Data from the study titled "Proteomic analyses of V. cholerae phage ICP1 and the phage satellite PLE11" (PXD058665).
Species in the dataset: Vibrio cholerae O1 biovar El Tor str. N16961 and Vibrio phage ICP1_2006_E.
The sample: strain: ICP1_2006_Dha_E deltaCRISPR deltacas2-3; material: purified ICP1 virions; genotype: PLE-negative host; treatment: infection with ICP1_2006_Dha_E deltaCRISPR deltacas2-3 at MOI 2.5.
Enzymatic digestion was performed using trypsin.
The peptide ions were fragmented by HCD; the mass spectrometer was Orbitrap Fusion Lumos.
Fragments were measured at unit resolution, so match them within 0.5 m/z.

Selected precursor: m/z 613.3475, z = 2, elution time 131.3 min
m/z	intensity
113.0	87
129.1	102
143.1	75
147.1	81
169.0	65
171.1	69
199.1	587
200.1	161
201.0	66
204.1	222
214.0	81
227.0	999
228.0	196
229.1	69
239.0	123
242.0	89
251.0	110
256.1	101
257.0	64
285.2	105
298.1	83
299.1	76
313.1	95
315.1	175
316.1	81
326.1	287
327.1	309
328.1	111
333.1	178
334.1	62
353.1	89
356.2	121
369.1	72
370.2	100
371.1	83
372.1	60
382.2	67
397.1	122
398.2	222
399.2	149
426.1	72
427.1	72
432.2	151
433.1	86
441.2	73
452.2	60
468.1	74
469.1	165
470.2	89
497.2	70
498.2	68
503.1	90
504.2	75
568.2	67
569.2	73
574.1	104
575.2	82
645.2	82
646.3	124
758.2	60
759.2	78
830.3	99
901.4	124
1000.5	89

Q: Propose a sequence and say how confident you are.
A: PEVAALAAAVEGK
Probability correct: 0.99
Could also be: none

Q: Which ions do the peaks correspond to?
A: b2 227.0; a2 199.1; b3 326.1; y2 204.1; y3 333.1; y3-H2O 315.1; y4 432.2; b4 397.1; y6 574.1; y1-H2O 129.1; y5 503.1; a3 298.1; y7 645.2; y1 147.1; b5 468.1; a4 369.1; y8 758.2

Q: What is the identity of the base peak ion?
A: The signal at m/z 227.0 corresponds to b2, namely the first 2 residues (PE), charge 1+.

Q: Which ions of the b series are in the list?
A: b2, b3, b4 and b5.

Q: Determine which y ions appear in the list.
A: y1, y2, y3, y4, y5, y6, y7 and y8.